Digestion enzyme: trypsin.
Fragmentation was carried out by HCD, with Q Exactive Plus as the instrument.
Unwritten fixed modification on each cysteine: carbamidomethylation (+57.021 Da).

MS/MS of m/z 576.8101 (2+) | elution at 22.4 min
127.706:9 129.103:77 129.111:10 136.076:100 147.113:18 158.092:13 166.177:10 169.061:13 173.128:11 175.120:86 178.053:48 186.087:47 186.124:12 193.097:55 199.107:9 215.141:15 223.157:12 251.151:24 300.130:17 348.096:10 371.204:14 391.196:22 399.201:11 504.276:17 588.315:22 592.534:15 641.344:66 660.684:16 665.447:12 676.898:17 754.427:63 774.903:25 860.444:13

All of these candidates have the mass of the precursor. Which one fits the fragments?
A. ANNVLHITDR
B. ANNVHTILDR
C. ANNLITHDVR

Pick A, ANNVLHITDR. Counting the matched b and y ions gives 8 for A, 5 for B and 3 for C.

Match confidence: confident
Ion assignments:
- y(1)+, 175.120
- y(5)+, 641.344
- y(6)+, 754.427
- b(2)+, 186.087
- y(3)+, 391.196
- b(3)+, 300.130
- y(4)+, 504.276
- a(4)+, 371.204
- b(2)-NH3+, 169.061
- a(2)+, 158.092
- b(4)+, 399.201